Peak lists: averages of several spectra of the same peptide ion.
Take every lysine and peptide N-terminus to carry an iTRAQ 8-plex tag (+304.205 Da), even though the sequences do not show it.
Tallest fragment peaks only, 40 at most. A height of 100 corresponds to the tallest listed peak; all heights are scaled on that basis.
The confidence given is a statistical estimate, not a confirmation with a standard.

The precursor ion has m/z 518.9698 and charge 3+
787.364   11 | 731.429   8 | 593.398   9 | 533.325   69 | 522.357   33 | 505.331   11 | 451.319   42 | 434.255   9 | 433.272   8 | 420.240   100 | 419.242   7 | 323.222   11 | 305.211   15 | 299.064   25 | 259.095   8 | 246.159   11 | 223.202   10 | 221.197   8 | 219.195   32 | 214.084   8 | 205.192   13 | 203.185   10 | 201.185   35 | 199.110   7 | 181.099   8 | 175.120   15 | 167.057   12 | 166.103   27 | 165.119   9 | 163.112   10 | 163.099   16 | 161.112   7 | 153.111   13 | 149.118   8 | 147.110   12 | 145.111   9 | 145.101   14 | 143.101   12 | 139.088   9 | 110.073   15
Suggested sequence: DLPTSGSAAK
Conf.: confident, 99%
Theoretical neutral mass: 1553.8874 Da; Bond coverage: 6 of 9; Taxon: Escherichia coli; Order not shown by the fragments: P3-T4, S5-S7
Peak annotations: 451.319 -> y1 | 522.357 -> y2 | 593.398 -> y3 | 420.240 -> b1 | 533.325 -> b2 | 731.429 -> b4 | 505.331 -> a2 | 305.211 -> tag ion

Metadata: In terms of species, the sample is from Escherichia coli. Fragmentation was carried out by HCD.